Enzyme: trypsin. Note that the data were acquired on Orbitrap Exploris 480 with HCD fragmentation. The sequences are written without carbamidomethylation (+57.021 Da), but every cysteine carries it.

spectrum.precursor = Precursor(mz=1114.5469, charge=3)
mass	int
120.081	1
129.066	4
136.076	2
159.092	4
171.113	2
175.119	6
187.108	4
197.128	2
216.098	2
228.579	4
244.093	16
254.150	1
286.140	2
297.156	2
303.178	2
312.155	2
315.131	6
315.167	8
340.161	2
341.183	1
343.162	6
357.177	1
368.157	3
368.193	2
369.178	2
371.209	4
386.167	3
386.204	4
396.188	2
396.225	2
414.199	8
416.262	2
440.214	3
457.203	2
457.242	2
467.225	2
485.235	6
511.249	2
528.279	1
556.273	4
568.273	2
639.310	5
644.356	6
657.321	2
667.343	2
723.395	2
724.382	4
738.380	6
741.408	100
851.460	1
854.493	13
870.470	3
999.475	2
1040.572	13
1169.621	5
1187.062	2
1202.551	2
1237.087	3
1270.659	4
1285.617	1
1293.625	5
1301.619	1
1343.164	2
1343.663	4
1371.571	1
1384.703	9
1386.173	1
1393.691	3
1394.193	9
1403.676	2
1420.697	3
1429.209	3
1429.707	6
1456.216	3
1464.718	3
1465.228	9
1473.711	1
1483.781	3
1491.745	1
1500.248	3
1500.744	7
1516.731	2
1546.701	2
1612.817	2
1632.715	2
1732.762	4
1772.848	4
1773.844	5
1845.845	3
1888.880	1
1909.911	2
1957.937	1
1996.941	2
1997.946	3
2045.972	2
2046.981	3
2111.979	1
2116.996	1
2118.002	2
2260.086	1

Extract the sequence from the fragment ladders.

Precursor neutral mass is 3340.619 Da (m/z 1114.5469, charge state 3+).

y ions, from the C-terminus, starting at water plus a proton (19.018):
y1 175.119: +156.101 = R
y2 303.178: +128.059 = Q
y3 416.262: +113.084 = L/I
y5 644.356: +228.094 = maybe D + L/I, or E + V, or M + P, or N + N; order not shown
y6 741.408: +97.052 = P
y7 854.493: +113.085 = L/I
y8 1040.572: +186.079 = W
y9 1169.621: +129.049 = E
y10 1270.659: +101.038 = T
y11 1384.703: +114.044 = N
y12 1483.781: +99.078 = V
y13 1612.817: +129.036 = E
y14 1772.848: +160.031 = C(+57.02)
y15 1909.911: +137.063 = H
y16 1996.941: +87.030 = S
y17 2111.979: +115.038 = D
The whole peptide (MH+) lies 1229.65 above the last y ion, matching a gap that this step does not resolve

b fragments, read from the N-terminus, starting with one proton (1.007):
b? 129.066: +128.059 = maybe Q, or A + G; order not shown
b? 244.093: +115.027 = D
b? 343.162: +99.069 = V
b? 414.199: +71.037 = A
b? 485.235: +71.036 = A
b? 556.273: +71.038 = A
b? 657.321: +101.048 = T
b? 1957.937: +1300.616 = a gap that this step does not resolve

Joining the ladders at b 657.321 and y 2111.979: 573.33 = a gap that this step does not resolve

What the steps support is <128.059>DVAAAT<573.33>DSHCEVNTEWLP<228.094>LQR; they leave the rest open. Each L may be isoleucine.

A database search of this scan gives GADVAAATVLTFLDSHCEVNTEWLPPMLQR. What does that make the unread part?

GA weighs 128.059, for the gap of 128.059.
VLTFL weighs 573.353, for the gap of 573.33.
PM weighs 228.093, for the gap of 228.094.
Total: 3340.622 Da calculated, 3340.619 Da from the precursor.

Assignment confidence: confident
Ions assigned:
y1 +R: 175.119
y2 +Q: 303.178
y3 +L: 416.262
y5 +PM: 644.356
y6 +P: 741.408
y6(2+): 371.209
y7 +L: 854.493
y8 +W: 1040.572
y9 +E: 1169.621
y10 +T: 1270.659
y11 +N: 1384.703
y12 +V: 1483.781
y13 +E: 1612.817
y14 +C: 1772.848
y15 +H: 1909.911
y16 +S: 1996.941
y17 +D: 2111.979
y20(2+) +TFL: 1237.087
y21(2+) +L: 1293.625
y22(2+) +V: 1343.164
y23(2+) +T: 1393.691
y24(2+) +A: 1429.209
y25(2+) +A: 1464.718
y26(2+) +A: 1500.248
b2 +GA: 129.066
b3 +D: 244.093
b4 +V: 343.162
b5 +A: 414.199
b6 +A: 485.235
b7 +A: 556.273
b8 +T: 657.321
b19: 1957.937
y6-NH3: 724.382
y24-NH3(2+): 1420.697
y25-NH3(2+): 1456.216
b5-H2O: 396.188
b6-H2O: 467.225
b8-H2O: 639.310
b9-H2O: 738.380
b10-H2O: 851.460
a3: 216.098
a4: 315.167
a5: 386.204
a6: 457.242
a7: 528.279
internal VA: 171.113
internal ADV: 286.140
internal ADVA: 357.177
immonium F: 120.081
immonium W: 159.092
y22(2+) isotope: 1343.663
y23(2+) isotope: 1394.193
y24(2+) isotope: 1429.707
y25(2+) isotope: 1465.228
y26(2+) isotope: 1500.744
y14 isotope: 1773.844
y16 isotope: 1997.946